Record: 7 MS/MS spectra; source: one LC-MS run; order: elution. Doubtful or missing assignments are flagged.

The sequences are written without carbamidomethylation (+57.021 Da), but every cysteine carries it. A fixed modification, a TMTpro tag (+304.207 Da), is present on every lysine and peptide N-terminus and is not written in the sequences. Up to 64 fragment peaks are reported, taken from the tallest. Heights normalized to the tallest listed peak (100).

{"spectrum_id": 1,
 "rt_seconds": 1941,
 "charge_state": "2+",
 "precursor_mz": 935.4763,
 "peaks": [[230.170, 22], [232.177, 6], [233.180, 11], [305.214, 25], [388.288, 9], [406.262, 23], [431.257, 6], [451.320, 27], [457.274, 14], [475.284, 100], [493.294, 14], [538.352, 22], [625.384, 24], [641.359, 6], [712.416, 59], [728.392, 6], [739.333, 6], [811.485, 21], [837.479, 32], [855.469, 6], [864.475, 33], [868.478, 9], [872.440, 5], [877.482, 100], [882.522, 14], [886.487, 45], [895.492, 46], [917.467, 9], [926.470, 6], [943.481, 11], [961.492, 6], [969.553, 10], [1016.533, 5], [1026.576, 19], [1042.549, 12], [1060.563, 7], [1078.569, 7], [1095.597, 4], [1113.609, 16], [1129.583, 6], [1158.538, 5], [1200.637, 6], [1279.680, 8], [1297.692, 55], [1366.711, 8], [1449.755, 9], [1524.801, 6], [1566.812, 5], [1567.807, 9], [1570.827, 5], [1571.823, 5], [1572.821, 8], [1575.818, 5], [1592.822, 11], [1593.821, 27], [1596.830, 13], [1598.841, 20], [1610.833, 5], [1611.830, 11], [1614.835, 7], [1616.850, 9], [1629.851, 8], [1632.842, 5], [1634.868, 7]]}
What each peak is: {"intact tag": 305.214, "b1": 406.262, "y1": 451.320, "b2-H3PO4": 475.284, "y2": 538.352, "y3": 625.384, "y4": 712.416, "b4-H2O": 739.333, "y5": 811.485, "y6": 882.522, "parent-H3PO4++": 886.487, "parent-H2O++": 926.470, "b8-H3PO4": 961.492, "y7": 969.553, "y8": 1026.576, "b9-H3PO4": 1060.563, "y9-H2O": 1095.597, "y9": 1113.609, "b9": 1158.538, "y10": 1200.637, "y11-H2O": 1279.680, "y11": 1297.692, "y12-H3PO4": 1366.711}
Possible peptides:
#1 TS[Phospho]PSSGSAVSSSK 95%
Molecular formula: C62[13C]14H131N16[15N]4O31P
Monoisotopic mass: 1868.9378 Da
Share of listed intensity explained: 49%
Bonds covered: 12 of 12

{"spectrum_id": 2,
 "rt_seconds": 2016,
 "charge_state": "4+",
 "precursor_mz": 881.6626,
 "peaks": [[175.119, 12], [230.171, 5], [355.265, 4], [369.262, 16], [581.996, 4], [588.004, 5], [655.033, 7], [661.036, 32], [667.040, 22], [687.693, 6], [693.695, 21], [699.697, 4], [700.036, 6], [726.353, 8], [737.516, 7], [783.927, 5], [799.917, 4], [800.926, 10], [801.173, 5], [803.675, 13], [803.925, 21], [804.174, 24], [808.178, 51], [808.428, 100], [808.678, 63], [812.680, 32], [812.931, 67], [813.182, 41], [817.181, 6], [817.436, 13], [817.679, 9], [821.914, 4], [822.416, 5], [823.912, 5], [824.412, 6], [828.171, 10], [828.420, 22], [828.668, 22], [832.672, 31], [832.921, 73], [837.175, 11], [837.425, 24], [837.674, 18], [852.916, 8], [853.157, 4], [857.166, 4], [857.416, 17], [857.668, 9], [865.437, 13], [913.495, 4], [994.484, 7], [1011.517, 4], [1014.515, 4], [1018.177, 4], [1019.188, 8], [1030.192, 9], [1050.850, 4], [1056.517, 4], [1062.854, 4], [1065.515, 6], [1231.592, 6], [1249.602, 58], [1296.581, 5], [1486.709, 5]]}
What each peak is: {"y1": 175.119, "b1++": 369.262, "b1": 737.516, "b10-H3PO4++": 799.917, "y23+++": 803.675, "y17-H3PO4++": 821.914, "y17-H3PO4++ M+1": 822.416, "parent-H3PO4++++": 857.166, "parent-H3PO4++++ M+1": 857.416, "parent-H3PO4++++ M+2": 857.668, "y9": 865.437, "y10": 994.484, "y11": 1065.515, "y13-H2O": 1231.592, "y13": 1249.602, "y16-H3PO4": 1486.709}
Possible peptides:
#1 KPS[Phospho]GGSS[Phospho]RGNSRPGT[Phospho]PSAEGGSTSSTLR 30%
#2 KPS[Phospho]GGS[Phospho]SRGNSRPGT[Phospho]PSAEGGSTSSTLR 30%
#3 KPSGGS[Phospho]S[Phospho]RGNSRPGT[Phospho]PSAEGGSTSSTLR 20%
Positional isomers that this scan does not fully resolve.

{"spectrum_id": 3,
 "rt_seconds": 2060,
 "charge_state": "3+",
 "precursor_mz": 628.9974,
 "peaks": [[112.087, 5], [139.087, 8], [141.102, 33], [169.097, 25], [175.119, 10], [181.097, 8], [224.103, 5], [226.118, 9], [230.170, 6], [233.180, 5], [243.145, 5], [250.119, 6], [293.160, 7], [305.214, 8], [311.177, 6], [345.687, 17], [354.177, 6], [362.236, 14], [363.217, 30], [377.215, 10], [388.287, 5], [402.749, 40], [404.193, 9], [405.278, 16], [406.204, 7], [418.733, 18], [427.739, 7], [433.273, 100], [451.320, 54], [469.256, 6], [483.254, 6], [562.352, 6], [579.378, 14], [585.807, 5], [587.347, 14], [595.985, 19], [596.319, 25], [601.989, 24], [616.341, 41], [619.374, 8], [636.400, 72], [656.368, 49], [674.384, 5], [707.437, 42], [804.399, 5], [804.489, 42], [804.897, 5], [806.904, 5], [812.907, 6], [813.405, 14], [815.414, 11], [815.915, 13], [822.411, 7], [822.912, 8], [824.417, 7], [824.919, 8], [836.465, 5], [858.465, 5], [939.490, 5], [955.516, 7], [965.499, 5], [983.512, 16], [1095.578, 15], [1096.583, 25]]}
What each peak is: {"internal AP-CO": 141.102, "internal AP": 169.097, "internal APG": 226.118, "intact tag": 305.214, "internal PAGQ": 354.177, "b1": 362.236, "y5++": 402.749, "a2": 405.278, "b2": 433.273, "y1": 451.320, "y2-NH3": 562.352, "y2": 579.378, "b4": 587.347, "y3-NH3": 619.374, "y3": 636.400, "b5-H3PO4": 656.368, "y4": 707.437, "y5": 804.489, "b8-H3PO4": 983.512}
Possible peptides:
#1 GAPGS[Phospho]PTEPAGQK 95%
Molecular formula: C66[13C]14H132N17[15N]4O28P
Monoisotopic mass: 1883.9639 Da
Share of listed intensity explained: 55%
Bonds covered: 8 of 12

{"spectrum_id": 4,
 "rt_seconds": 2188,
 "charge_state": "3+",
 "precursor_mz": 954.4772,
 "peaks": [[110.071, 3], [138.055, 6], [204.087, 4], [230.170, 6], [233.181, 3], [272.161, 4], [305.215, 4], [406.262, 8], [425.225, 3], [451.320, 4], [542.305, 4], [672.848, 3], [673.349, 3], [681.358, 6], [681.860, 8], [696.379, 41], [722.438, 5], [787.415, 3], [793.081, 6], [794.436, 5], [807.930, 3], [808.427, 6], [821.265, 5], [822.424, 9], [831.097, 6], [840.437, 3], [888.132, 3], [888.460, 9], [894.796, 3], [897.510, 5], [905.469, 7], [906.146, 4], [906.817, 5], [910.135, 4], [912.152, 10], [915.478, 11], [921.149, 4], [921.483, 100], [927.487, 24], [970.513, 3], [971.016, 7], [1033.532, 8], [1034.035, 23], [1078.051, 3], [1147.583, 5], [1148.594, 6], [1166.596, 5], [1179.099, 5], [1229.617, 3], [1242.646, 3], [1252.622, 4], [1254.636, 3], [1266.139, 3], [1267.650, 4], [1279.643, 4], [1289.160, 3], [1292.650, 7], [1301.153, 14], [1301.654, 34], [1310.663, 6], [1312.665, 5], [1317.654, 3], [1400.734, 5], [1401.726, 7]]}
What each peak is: {"immonium H": 110.071, "y3": 272.161, "intact tag": 305.215, "b1": 406.262, "internal PGRN": 425.225, "y5": 542.305, "b11-NH3++": 672.848, "b11-NH3++ M+1": 673.349, "b11++": 681.358, "b11++ M+1": 681.860, "y7": 696.379, "b14++": 807.930, "b14++ M+1": 808.427, "y9-H3PO4": 822.424, "parent-H3PO4+++": 921.149, "parent-H3PO4+++ M+1": 921.483, "b17++": 970.513, "b17++ M+1": 971.016, "b19-H3PO4++": 1033.532, "b19-H3PO4++ M+1": 1034.035, "y12-H3PO4": 1147.583, "y12-H3PO4 M+1": 1148.594, "y15-H3PO4": 1400.734, "y15-H3PO4 M+1": 1401.726}
Possible peptides:
#1 TTTAAGSSHSRPGVPVEGS[Phospho]PGRNPGV with an M+2 precursor 90%
Molecular formula: C110[13C]7H193N36[15N]2O43P
Monoisotopic mass: 2858.3997 Da
Share of listed intensity explained: 52%
Bonds covered: 7 of 25
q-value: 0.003

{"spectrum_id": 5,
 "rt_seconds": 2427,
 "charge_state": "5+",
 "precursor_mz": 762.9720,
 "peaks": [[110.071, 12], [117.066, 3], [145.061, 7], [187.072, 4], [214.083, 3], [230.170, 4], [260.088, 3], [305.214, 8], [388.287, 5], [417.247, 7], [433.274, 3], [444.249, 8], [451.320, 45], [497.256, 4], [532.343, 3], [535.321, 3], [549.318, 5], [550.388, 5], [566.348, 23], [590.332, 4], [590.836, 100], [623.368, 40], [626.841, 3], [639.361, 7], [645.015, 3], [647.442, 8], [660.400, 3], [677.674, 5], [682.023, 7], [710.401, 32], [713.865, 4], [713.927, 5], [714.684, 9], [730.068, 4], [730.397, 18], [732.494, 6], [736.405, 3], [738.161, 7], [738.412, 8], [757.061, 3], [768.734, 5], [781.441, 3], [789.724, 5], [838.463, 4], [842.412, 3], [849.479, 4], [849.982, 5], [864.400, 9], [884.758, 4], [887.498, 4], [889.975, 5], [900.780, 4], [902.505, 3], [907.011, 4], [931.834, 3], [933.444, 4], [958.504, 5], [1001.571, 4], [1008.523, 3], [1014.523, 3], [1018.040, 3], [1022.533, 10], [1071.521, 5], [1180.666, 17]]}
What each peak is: {"immonium H": 110.071, "internal GS-CO": 117.066, "internal GS": 145.061, "internal GE": 187.072, "internal SGD": 260.088, "intact tag": 305.214, "b5++": 444.249, "y1": 451.320, "b7++": 549.318, "y2": 566.348, "b8-H3PO4++": 590.836, "y3": 623.368, "b9-H3PO4++": 639.361, "y4": 710.401, "b16+++": 714.684, "y5": 781.441, "b18+++": 789.724, "y6": 838.463, "b20+++": 842.412, "b5": 887.498, "b14-H3PO4++": 889.975, "b23+++": 933.444, "b15-H3PO4++": 958.504, "b16-H3PO4++": 1022.533, "b16++": 1071.521, "b8-H3PO4": 1180.666}
Possible peptides:
#1 ERPAEPLT[Phospho]PPPSYGHQPQTGSGESSGASGDK with an M+1 precursor 99%
Molecular formula: C147[13C]14H252N41[15N]4O59P
Monoisotopic mass: 3808.8191 Da
Share of listed intensity explained: 67%
Bonds covered: 12 of 30

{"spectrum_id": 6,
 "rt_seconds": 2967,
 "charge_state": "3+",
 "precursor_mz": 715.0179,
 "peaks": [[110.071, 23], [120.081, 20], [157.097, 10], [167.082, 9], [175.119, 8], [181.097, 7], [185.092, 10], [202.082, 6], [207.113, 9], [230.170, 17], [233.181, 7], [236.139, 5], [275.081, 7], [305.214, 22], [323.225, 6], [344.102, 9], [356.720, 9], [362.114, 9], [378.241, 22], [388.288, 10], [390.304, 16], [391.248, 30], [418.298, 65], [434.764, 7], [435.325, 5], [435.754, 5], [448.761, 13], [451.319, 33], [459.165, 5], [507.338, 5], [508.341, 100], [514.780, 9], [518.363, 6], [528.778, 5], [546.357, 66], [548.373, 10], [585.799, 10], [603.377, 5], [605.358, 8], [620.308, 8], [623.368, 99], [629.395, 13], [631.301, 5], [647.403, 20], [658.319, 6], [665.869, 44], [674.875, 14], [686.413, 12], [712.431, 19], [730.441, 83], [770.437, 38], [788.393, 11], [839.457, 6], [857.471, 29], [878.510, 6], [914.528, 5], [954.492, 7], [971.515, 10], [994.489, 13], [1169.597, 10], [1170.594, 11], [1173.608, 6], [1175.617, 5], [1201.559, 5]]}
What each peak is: {"immonium F": 120.081, "internal PS-CO": 157.097, "internal PS-H2O": 167.082, "internal PS": 185.092, "internal NS": 202.082, "internal CN": 275.081, "intact tag": 305.214, "internal SCN-H2O": 344.102, "internal SCN": 362.114, "a1": 390.304, "b1": 418.298, "y1": 451.319, "internal PSCN": 459.165, "y2": 508.341, "a2": 518.363, "b2": 546.357, "y3-H2O": 605.358, "y3": 623.368, "b3-H2O": 629.395, "b3": 647.403, "y9++": 658.319, "b4-H3PO4": 730.441, "y4": 770.437, "y5-H2O": 839.457, "y5": 857.471, "b6-H3PO4": 914.528, "y6-NH3": 954.492, "y6": 971.515, "b6-H2O": 994.489}
Possible peptides:
#1 IQTT[Phospho]PSCNSFDGK 98%
Molecular formula: C76[13C]14H146N19[15N]4O32PS
Monoisotopic mass: 2142.0314 Da
Share of listed intensity explained: 65%
Bonds covered: 10 of 12
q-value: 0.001

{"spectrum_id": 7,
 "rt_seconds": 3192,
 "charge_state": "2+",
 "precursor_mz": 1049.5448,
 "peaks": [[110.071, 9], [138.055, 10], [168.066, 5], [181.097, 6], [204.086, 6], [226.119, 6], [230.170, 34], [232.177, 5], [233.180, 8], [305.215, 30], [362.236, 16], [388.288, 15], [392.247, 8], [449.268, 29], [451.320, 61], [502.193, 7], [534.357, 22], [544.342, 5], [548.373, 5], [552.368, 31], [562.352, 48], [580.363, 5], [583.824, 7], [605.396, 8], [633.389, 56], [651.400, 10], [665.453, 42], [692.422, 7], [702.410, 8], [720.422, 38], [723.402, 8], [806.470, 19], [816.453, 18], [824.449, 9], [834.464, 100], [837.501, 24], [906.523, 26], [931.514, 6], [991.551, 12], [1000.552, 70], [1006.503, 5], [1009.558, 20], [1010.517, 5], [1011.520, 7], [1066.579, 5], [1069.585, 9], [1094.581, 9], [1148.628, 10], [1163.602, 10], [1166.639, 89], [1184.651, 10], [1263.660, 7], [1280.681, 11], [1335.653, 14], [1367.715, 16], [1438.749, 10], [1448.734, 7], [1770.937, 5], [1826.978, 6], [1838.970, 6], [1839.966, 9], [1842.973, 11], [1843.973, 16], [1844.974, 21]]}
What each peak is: {"intact tag": 305.215, "b1": 362.236, "b2": 449.268, "y1": 451.320, "a3": 534.357, "b3-H2O": 544.342, "y2": 552.368, "b3": 562.352, "y8-H3PO4++": 583.824, "a4": 605.396, "b4": 633.389, "y3": 665.453, "a5": 692.422, "b5-H2O": 702.410, "b5": 720.422, "a6": 806.470, "b6-H2O": 816.453, "b6": 834.464, "y5": 837.501, "y6-H3PO4": 906.523, "b7": 931.514, "parent-H3PO4++": 1000.552, "a8": 1066.579, "y7-H3PO4": 1069.585, "b8": 1094.581, "b9-H3PO4": 1163.602, "y8-H3PO4": 1166.639, "y9-H3PO4": 1280.681, "b11-H3PO4": 1335.653, "y10-H3PO4": 1367.715, "y11-H3PO4": 1438.749, "b12-H3PO4": 1448.734}
Possible peptides:
#1 GSLASNPYS[Phospho]GDLTK 99%
Molecular formula: C76[13C]14H147N18[15N]4O32P
Monoisotopic mass: 2097.0640 Da
Share of listed intensity explained: 74%
Bonds covered: 12 of 13
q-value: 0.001

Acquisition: Source organism: Homo sapiens. The study asks how 3D spheroid culture, which mimics malignant peritoneal effusion, changes the proteome and phosphoproteome of high grade endometrial carcinoma cells, and whether the kinase MAPK14 (p38a) is needed for these changes. Wild type and MAPK14 knockout HEC-50B cells were grown as 2D monolayers or 3D spheroids for 12 days in biological triplicate, then TMTpro 16plex labelled and pooled. These runs are the phosphopeptide-enriched fractions of the pooled plex. Protein cleavage by trypsin. For these measurements the instrument was Orbitrap Exploris 480 and fragmentation was done by HCD.